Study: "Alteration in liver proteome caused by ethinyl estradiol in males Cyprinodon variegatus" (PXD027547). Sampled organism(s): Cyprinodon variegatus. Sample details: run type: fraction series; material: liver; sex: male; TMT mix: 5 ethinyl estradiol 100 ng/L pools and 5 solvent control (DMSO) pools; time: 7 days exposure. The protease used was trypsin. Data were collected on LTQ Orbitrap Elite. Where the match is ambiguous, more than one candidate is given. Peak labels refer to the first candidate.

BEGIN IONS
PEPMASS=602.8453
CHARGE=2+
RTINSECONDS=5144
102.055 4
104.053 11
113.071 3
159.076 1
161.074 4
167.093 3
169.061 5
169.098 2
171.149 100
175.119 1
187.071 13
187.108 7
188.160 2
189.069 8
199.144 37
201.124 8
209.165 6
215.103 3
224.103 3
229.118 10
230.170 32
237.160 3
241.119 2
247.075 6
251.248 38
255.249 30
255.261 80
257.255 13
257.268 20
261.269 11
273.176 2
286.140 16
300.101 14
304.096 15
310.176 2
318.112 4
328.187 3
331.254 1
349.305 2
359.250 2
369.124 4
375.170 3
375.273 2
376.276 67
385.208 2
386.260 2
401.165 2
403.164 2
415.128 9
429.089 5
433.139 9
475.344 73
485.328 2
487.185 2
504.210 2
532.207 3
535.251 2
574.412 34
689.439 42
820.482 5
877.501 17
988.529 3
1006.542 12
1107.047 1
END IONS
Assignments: y1 at 376.276, y2 at 475.344, y3 at 574.412, y4 at 689.439, y5 at 820.482, y6 at 877.501, y7 at 1006.542, b2 at 199.144, b3 at 328.187, b4 at 385.208, y1-NH3 at 359.250, y7-H2O at 988.529, b3-H2O at 310.176, a2 at 171.149, int(EG-CO) at 159.076, int(GM-CO) at 161.074, int(EG-H2O) at 169.061, int(EG) at 187.071, int(DV-CO) at 187.108, int(GM) at 189.069, int(VE-CO) at 201.124, int(DV) at 215.103, int(VE) at 229.118, int(MD) at 247.075, int(VEG) at 286.140, int(EGM-H2O) at 300.101, int(GMD) at 304.096, int(EGM) at 318.112, int(GMDV) at 403.164, int(EGMD) at 433.139, Imm-E at 102.055, Imm-M at 104.053, whole tag at 230.170
Suggested sequence: VVEGMDVVK[TMT6plex] (high)
PTMs: a TMT 6/10/11-plex tag on K9 | Molecular formula: C50[13C]4H94N11[15N]O16S | Mass error: +2.0 ppm | Bond coverage: 7 of 8 | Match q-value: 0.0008 | Measured neutral mass: 1203.676 Da